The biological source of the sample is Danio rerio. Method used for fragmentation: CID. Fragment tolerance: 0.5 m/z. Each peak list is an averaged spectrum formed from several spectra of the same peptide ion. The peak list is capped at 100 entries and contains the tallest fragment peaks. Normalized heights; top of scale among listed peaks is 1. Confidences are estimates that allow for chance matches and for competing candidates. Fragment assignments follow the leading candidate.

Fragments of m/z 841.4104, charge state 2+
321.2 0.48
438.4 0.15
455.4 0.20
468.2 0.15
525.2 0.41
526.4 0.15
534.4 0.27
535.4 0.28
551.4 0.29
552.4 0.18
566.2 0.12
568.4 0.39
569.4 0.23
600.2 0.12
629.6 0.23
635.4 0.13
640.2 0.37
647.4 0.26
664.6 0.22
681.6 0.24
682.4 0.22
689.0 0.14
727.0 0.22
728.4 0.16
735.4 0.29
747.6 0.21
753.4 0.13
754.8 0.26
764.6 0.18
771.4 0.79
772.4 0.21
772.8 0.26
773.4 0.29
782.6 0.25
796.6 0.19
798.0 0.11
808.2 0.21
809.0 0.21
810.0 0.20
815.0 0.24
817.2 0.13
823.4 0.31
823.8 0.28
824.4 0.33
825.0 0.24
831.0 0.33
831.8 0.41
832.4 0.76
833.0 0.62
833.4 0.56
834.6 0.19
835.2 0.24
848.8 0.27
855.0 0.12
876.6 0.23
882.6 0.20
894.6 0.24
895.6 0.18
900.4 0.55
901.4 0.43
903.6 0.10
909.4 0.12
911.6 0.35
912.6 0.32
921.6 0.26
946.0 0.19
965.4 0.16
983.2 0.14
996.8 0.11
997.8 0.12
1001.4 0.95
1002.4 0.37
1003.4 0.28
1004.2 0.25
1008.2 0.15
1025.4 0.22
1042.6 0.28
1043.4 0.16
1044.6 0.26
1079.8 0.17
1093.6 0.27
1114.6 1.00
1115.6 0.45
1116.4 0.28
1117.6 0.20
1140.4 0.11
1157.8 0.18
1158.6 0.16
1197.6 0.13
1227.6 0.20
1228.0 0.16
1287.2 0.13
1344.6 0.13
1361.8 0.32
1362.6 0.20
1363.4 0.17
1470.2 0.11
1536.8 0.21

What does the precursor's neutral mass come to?
Taking the proton mass 1.00728 off the m/z and then multiplying by 2 gives 1680.806 Da.

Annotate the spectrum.
y_3 321.2
y_4 468.2
y_5 525.2
y_6 640.2
y_7 771.4
y_8 900.4
y_9 1001.4
y_10 1114.6
y_11 1227.6
y_13++ 735.4
b_4 455.4
b_5 568.4
b_6 681.6
b_7 782.6
b_8 911.6
b_9 1042.6
b_12 1361.8
b_5-NH3 551.4
b_7-H2O 764.6
b_11-NH3 1197.6
precursor-H2O++ 832.4
y_7 isotope 772.4
y_9 isotope 1002.4
b_9 isotope 1043.4
y_10 isotope 1115.6

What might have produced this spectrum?
VINQILTEMDGM(+15.99)SSK (prob. 99%)

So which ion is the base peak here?
Assignment for m/z 1114.6: y_10, i.e. the last 10 residues (LTEMDGMSSK), charge 1+.